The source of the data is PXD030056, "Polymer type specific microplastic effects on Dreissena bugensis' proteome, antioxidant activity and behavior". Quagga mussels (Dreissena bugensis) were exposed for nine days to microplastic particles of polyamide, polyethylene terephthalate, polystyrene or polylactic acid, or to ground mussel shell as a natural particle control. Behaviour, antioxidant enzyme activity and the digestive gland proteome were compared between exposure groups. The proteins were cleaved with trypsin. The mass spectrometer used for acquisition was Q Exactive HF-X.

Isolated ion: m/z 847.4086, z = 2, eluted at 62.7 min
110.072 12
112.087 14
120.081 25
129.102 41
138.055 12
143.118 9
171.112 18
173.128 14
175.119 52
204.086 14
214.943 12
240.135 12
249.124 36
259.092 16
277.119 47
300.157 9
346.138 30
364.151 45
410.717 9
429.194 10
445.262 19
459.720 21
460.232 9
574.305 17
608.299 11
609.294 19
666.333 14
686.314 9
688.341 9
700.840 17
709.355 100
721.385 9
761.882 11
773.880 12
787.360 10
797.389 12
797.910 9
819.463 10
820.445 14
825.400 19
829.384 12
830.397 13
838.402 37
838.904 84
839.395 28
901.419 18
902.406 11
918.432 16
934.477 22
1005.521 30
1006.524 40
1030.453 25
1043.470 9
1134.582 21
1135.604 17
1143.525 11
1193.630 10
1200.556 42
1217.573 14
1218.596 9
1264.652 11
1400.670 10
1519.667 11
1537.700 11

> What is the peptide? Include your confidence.
FESIGLENTEENRR, probability 0.99

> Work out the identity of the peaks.
m/z 175.119: y1
m/z 445.262: y3
m/z 574.305: y4
m/z 918.432: y7
m/z 459.720: y7 2+
m/z 1217.573: y10
m/z 609.294: y10 2+
m/z 709.355: y12 2+
m/z 773.880: y13 2+
m/z 277.119: b2
m/z 364.151: b3
m/z 686.314: y5-NH3
m/z 787.360: y6-NH3
m/z 901.419: y7-NH3
m/z 1030.453: y8-NH3
m/z 1143.525: y9-NH3
m/z 1200.556: y10-NH3
m/z 1400.670: y12-NH3
m/z 700.840: y12-NH3 2+
m/z 346.138: b3-H2O
m/z 249.124: a2
m/z 838.402: precursor-H2O 2+
m/z 838.904: precursor-NH3 2+
m/z 143.118: internal IG-CO
m/z 171.112: internal IG
m/z 259.092: internal EE
m/z 300.157: internal GLE
m/z 112.087: immonium R-NH3
m/z 120.081: immonium F

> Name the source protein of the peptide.
Fructose-bisphosphate aldolase (DPMN_014595, A0A9D4N9G8, Dreissena polymorpha), residues 44 to 57.

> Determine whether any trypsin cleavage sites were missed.
The sequence shows 1: after R13.

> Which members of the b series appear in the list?
b2 and b3.